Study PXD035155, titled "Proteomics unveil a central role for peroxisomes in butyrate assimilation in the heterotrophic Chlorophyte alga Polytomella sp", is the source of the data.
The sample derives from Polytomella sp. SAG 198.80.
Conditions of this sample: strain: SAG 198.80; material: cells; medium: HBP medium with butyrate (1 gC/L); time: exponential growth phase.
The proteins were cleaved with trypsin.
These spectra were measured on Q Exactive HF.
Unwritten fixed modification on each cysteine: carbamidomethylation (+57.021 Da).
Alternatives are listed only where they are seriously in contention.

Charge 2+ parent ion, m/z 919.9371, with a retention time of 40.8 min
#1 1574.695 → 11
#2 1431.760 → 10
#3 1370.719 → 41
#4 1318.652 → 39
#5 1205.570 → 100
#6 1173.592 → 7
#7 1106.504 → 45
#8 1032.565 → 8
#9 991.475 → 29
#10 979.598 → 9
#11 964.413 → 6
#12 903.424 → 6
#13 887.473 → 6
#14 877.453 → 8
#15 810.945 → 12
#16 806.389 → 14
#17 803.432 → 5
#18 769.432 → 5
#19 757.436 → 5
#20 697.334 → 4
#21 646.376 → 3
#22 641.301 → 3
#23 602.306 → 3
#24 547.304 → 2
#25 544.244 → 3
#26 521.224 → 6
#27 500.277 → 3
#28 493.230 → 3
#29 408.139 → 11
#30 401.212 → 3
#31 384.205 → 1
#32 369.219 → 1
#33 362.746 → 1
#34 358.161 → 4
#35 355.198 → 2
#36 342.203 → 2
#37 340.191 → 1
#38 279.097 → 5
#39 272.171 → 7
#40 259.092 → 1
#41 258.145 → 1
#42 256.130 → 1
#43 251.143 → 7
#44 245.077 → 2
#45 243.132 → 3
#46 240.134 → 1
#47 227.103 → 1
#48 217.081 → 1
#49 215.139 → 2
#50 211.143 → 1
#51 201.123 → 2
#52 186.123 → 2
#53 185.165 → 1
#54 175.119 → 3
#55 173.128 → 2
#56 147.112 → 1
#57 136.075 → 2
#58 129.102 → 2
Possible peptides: {"YDELIVDNACMQLVR": "99%"}
Mods: only the fixed ones; Chemical formula: C78H127N21O26S2; Theoretical neutral mass: 1837.8703 Da; Matched intensity: 61%; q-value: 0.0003
Annotation: 136.08 Imm-Y; 175.12 y1; 215.14 int EL-CO; 217.08 int DE-CO; 243.13 int EL; 245.08 int DE; 279.10 b2; 358.16 int DEL; 408.14 b3; 493.23 a4; 521.22 b4; 646.38 y5; 806.39 y6; 877.45 y7; 991.48 y8; 1106.50 y9; 1205.57 y10; 1318.65 y11; 1431.76 y12